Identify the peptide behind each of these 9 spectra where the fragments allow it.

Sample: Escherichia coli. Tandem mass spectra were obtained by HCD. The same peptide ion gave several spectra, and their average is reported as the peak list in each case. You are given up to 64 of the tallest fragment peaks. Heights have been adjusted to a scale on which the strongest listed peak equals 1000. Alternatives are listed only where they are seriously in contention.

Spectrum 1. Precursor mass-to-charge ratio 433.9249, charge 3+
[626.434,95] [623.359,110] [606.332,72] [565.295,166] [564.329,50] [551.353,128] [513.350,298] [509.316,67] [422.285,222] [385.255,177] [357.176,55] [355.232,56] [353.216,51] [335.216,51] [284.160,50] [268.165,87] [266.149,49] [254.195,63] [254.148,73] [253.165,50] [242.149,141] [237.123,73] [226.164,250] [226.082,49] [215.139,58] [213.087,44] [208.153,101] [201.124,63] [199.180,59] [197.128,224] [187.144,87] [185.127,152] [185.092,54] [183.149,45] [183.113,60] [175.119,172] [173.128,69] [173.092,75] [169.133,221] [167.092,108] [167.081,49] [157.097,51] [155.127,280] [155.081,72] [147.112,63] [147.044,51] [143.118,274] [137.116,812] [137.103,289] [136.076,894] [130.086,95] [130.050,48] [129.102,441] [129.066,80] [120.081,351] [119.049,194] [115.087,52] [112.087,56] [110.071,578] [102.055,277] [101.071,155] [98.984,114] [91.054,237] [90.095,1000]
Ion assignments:
137.116,y(1)-H2O
155.127,y(1)
102.055,imm(E)
226.164,y(2)
422.285,y(4)
623.359,y(6)
208.153,b(2)
606.332,y(6)-NH3
509.316,y(5)
Putative IDs:
1) AK(+8.01)GLEGINSPVAK(+8.01) (90%)
Chemical formula: C44[13C]12H98N12[15N]4O18
Intensity explained: 21%
Protein match: Aspartate--tRNA ligase (aspS, P21889)
Protein positions: 358-370
Species: Escherichia coli

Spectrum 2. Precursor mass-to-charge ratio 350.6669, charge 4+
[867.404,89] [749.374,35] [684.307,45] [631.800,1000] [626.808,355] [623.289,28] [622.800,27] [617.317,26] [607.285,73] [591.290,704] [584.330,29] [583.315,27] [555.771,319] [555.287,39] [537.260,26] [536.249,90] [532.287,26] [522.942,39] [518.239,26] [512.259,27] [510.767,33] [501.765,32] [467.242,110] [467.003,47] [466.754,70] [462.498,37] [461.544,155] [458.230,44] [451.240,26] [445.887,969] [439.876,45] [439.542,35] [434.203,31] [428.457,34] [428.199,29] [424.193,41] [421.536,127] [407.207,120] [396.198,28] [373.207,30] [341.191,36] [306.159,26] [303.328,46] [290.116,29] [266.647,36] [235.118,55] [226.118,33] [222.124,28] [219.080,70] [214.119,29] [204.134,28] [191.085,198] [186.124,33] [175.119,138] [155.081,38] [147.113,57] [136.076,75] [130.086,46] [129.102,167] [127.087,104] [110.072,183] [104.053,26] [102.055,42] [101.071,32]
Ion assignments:
591.290,y(10) 2+
626.808,y(11) 2+
555.771,y(9) 2+
191.085,a(2)
175.119,y(1)
407.207,y(3)
536.249,y(4)
867.404,y(7)
136.076,imm(Y)
607.285,y(5)
219.080,b(2)
102.055,imm(E)
424.193,b(8)-NH3 2+
155.081,b(2)-CH4SO
341.191,SRP internal
226.118,b(3)-CH4SO
434.203,y(7) 2+
290.116,b(3)
512.259,y(8) 2+
537.260,y(4) isotope
518.239,y(4)-H2O
104.053,imm(M)
306.159,y(2)
Putative IDs:
1) M(+15.99)AASRPYAETMR (99%)
Chemical formula: C57H94N18O19S2
Intensity explained: 39%
Protein match: ATP synthase gamma chain (atpG, P0ABA6)
Protein positions: 39-50
Species: Escherichia coli

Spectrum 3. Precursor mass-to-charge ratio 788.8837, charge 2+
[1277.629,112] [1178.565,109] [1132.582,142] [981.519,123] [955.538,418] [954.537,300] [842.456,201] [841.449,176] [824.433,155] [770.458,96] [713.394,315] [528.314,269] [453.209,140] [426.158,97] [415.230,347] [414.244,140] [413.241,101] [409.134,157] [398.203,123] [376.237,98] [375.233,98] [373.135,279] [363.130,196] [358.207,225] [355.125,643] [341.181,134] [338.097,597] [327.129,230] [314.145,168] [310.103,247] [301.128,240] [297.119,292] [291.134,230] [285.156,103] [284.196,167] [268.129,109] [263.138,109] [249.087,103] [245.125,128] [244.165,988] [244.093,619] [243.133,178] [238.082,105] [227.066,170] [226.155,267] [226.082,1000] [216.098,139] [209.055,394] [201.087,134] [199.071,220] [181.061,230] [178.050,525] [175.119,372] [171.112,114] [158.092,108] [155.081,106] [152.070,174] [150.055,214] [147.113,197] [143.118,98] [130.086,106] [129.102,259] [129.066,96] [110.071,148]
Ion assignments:
226.082,b(2)-H2O
244.165,y(2)
355.125,b(3)-H2O
244.093,b(2)
415.230,y(4)
713.394,y(7)
954.537,y(9)
373.135,b(3)
528.314,y(5)
226.155,y(2)-H2O
129.102,y(1)-H2O
358.207,y(3)
147.113,y(1)
841.449,y(8)
227.066,b(2)-NH3
314.145,QGQ internal
824.433,y(8)-NH3
216.098,a(2)
201.087,EA internal
341.181,y(3)-NH3
398.203,y(4)-NH3
171.112,LG internal
130.086,y(1)-NH3
285.156,LGN internal
143.118,LG-CO internal
426.158,b(4)-H2O
Putative IDs:
1) ENEAY(+15.99)LQGQLGNPK (99%)
Chemical formula: C67H105N19O25
Intensity explained: 50%

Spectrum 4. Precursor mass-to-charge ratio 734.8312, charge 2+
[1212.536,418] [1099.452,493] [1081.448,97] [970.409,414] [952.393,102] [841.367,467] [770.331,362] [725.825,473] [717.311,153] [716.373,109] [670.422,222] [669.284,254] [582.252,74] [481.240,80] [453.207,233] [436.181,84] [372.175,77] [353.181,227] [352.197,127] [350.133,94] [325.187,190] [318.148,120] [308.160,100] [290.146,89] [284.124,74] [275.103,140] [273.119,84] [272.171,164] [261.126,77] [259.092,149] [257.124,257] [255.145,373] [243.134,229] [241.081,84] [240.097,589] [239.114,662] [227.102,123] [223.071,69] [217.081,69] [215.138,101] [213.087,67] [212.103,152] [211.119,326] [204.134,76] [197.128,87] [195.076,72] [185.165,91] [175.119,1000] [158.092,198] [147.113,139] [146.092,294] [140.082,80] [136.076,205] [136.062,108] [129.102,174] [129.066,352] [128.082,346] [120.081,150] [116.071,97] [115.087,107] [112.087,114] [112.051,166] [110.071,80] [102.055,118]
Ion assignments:
175.119,y(1)
239.114,b(2)-H2O
240.097,b(2)-NH3
1099.452,y(9)
725.825,precursor-H2O 2+
841.367,y(7)
1212.536,y(10)
970.409,y(8)
770.331,y(6)
257.124,b(2)
669.284,y(5)
453.207,y(3)
243.134,IE internal
353.181,b(3)-NH3
136.076,imm(Y)
158.092,y(1)-NH3
259.092,EE internal
352.197,b(3)-H2O
102.055,imm(E)
112.087,imm(R-NH3)
952.393,y(8)-H2O
215.138,IE-CO internal
1081.448,y(9)-H2O
290.146,y(2)
241.081,EE-H2O internal
436.181,y(3)-NH3
273.119,y(2)-NH3
481.240,b(4)-H2O
372.175,IEE internal
582.252,y(4)
217.081,SD(+14.02) internal
Putative IDs:
1) QQIEEATSD(+14.02)YDR (99%)
Chemical formula: C60H93N17O26
Intensity explained: 61%
Protein match: Chaperonin GroEL (groEL, P0A6F5)
Protein positions: 351-362
Species: Escherichia coli

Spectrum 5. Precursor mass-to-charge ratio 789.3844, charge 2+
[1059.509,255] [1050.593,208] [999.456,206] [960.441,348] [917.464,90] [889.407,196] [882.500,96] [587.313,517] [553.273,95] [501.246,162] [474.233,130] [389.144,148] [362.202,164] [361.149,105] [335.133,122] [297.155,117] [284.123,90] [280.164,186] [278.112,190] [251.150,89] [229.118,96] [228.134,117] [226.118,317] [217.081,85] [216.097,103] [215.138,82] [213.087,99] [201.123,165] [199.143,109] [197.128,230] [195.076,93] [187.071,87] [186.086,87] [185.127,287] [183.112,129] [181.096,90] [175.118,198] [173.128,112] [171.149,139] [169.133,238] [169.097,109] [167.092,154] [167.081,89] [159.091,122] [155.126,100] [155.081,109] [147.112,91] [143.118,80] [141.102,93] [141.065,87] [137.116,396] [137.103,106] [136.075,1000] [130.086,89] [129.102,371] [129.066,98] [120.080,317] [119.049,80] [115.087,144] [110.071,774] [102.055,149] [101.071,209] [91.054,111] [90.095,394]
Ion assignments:
136.075,imm(Y)
960.441,y(9)
185.127,y(1)
1059.509,y(10)
101.071,a(2)
889.407,y(8)
501.246,y(4)
102.055,imm(E)
389.144,b(4)-NH3
335.133,GYN internal
129.066,b(2)
Putative IDs:
1) AGYNLVASATEGQMR(+10.01) (90%)
Chemical formula: C59[13C]6H106N16[15N]4O23S
Intensity explained: 26%
Protein match: D-alanyl-D-alanine carboxypeptidase DacA (dacA, P0AEB2)
Protein positions: 249-263
Species: Escherichia coli

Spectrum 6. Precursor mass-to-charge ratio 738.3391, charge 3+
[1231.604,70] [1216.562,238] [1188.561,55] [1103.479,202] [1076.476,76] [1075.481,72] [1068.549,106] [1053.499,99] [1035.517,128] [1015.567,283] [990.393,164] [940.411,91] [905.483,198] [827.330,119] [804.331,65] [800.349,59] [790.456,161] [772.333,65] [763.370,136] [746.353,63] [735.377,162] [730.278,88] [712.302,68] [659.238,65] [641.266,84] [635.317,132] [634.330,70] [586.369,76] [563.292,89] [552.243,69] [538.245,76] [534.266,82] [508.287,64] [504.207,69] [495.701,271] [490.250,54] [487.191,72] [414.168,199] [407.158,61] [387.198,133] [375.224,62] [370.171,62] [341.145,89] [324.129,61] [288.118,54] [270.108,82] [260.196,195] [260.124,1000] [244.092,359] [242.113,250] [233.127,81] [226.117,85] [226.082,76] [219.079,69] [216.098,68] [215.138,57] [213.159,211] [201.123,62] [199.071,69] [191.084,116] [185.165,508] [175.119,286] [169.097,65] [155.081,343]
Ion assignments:
175.119,y(1)
763.370,y(6)
387.198,y(3)
635.317,y(5)
534.266,y(4)
746.353,y(6)-NH3
370.171,y(3)-NH3
Putative IDs:
1) VNDAKEDVLT(+79.96)DGIQTFPDR (90%)
Chemical formula: C91H145N25O37S
Intensity explained: 10%

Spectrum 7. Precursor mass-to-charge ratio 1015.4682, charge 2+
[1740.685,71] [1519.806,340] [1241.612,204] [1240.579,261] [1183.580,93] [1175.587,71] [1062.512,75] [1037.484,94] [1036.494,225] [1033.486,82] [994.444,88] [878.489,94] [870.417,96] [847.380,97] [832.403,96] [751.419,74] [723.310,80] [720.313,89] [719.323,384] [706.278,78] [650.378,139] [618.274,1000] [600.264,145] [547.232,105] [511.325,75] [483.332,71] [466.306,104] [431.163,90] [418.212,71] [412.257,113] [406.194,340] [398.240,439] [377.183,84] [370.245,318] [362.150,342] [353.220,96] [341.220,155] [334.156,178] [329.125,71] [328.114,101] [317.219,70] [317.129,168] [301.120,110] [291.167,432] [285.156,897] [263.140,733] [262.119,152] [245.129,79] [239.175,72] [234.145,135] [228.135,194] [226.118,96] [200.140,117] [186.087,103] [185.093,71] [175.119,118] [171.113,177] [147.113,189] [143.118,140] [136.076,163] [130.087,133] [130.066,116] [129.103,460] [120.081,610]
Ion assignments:
618.274,y(6)
120.081,imm(F)
129.103,y(1)-H2O
291.167,y(3)
719.323,y(7)
362.150,b(2)
406.194,y(4)
1240.579,y(12)
1036.494,y(10)
147.113,y(1)
334.156,a(2)
262.119,FN internal
600.264,y(6)-H2O
234.145,y(2)
130.087,y(1)-NH3
547.232,b(4)
186.087,NA internal
328.114,PDD internal
847.380,b(7)
832.403,y(8)
1037.484,y(10) isotope
720.313,y(7) isotope
994.444,b(8)
Putative IDs:
1) (+27.99)-WFNADKGFGFITPDDGSK (95%)
2) WFNADK(+27.99)GFGFITPDDGSK (5%)
Chemical formula: C94H128N22O29
Intensity explained: 47%

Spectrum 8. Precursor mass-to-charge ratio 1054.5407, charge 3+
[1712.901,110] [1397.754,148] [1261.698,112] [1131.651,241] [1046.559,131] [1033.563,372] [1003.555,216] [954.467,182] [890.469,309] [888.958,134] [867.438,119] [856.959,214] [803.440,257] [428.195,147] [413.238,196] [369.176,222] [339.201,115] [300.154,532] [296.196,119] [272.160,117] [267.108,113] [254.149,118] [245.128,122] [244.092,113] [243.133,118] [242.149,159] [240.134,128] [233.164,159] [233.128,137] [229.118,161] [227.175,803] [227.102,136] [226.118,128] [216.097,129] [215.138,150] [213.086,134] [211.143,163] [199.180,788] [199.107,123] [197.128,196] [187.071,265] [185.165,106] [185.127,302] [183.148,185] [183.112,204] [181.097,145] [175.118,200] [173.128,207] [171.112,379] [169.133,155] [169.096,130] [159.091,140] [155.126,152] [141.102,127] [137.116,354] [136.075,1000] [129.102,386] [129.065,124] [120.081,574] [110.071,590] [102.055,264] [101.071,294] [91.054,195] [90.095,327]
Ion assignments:
136.075,imm(Y)
227.175,b(2)
199.180,a(2)
110.071,imm(H)
120.081,imm(F)
300.154,IGE internal
890.469,y(8)-CH4SO
102.055,imm(E)
803.440,y(7)-CH4SO
1131.651,y(10)-CH4SO
1003.555,y(9)-CH4SO
175.118,y(1)
413.238,LIGE internal
954.467,y(8)
1397.754,y(12)-CH4SO
867.438,y(7)
Putative IDs:
1) ILIGEVTVVDESEPF(+0.98)AHEKLSPTLAM(+15.99)YR (60%)
2) another sequence or form (40%)

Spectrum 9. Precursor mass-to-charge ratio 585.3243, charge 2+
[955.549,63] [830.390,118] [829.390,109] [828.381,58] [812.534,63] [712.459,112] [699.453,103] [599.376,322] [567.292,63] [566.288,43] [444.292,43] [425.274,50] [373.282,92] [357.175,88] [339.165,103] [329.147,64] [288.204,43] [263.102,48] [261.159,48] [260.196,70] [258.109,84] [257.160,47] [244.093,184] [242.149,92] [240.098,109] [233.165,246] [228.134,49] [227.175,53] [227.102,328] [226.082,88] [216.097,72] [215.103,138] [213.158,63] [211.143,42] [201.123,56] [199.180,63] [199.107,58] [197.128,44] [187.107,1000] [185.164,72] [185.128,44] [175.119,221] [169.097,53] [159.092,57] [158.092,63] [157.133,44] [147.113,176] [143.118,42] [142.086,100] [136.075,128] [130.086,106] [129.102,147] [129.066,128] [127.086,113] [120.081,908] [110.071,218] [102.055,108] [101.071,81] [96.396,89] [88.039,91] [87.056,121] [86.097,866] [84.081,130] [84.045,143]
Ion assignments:
187.107,a(2)
86.097,imm(L/I)
599.376,y(5)
147.113,y(1)
129.102,y(1)-H2O
84.045,imm(E-H2O)
215.103,b(2)
84.081,imm(K-NH3)
87.056,imm(N)
712.459,y(6)
102.055,imm(E)
130.086,y(1)-NH3
373.282,y(3)
88.039,a(1)
357.175,ND(+14.02)L internal
260.196,y(2)
329.147,b(3)
955.549,y(8)
Putative IDs:
1) DVND(+14.02)LPELLK (99%)
Chemical formula: C52H88N12O18
Intensity explained: 44%
Protein match: Inorganic pyrophosphatase (ppa, P0A7A9)
Protein positions: 123-132
Species: Escherichia coli